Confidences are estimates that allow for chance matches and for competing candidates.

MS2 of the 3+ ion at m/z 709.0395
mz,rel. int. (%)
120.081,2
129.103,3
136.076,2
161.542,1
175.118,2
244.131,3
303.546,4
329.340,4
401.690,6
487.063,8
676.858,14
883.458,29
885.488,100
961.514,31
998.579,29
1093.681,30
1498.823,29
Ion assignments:
| m/z | ion |
|---|---|
| 175.118 | y1 |
| 883.458 | b16^2 |
| 885.488 | y8 |
| 998.579 | y9 |
| 1498.823 | y14 |
Proposed sequence: (-17.03)-QWITDTGVDKIGQQLVNAR
Est. probability: 0.90
Monoisotopic mass: 2124.0964 Da | Error: +0.1 ppm | Share of listed intensity explained: 64% | Bonds covered: 5 of 18 | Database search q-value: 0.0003 | Neutral mass: 2124.097 Da | Order not fixed by the main ion series: Q1-D5, T6-K10, G12-V16, N17-A18

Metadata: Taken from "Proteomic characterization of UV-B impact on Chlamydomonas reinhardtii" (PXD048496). The sample was obtained from Chlamydomonas reinhardtii. The digestion used trypsin. Data acquired on Q Exactive HF.